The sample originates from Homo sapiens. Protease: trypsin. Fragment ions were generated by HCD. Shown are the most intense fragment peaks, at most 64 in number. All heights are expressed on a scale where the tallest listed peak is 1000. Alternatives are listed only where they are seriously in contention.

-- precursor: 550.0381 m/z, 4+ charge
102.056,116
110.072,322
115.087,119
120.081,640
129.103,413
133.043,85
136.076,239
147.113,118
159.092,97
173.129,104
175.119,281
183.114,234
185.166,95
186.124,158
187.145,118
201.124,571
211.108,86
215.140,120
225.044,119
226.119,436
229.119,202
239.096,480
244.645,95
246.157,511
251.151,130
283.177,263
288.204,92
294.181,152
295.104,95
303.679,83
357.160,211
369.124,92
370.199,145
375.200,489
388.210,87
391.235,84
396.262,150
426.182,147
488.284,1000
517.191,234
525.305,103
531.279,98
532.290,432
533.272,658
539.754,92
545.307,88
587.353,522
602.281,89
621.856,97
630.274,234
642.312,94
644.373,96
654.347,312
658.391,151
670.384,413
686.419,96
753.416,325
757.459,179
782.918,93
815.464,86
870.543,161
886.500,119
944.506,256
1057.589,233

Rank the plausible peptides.
EVPQMC[Carbamidomethyl]IPGKIEEVVLEAR, probability 99%

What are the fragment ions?
- a1, 102.056
- Imm-C(cam), 133.043
- y1, 175.119
- a2, 201.124
- b2-H2O, 211.108
- b2, 229.119
- y4++, 244.645
- y2, 246.157
- int PGK, 283.177
- y5++, 294.181
- int PQM, 357.160
- y3, 375.200
- int IPGK, 396.262
- y4, 488.284
- int PQMC[Carbamidomethyl], 517.191
- int PGKIE, 525.305
- y5, 587.353
- y11++, 621.856
- int PQMC[Carbamidomethyl]I, 630.274
- int PGKIEE, 654.347
- y12++, 670.384
- y6, 686.419
- y7, 815.464
- y8, 944.506
- y9, 1057.589

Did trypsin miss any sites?
1, namely after K10.

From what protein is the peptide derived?
Glycogen debranching enzyme (AGL, P35573), residues 762 to 780.

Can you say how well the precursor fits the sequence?
By calculation the m/z is 550.0393, which means an error of -2.3 ppm.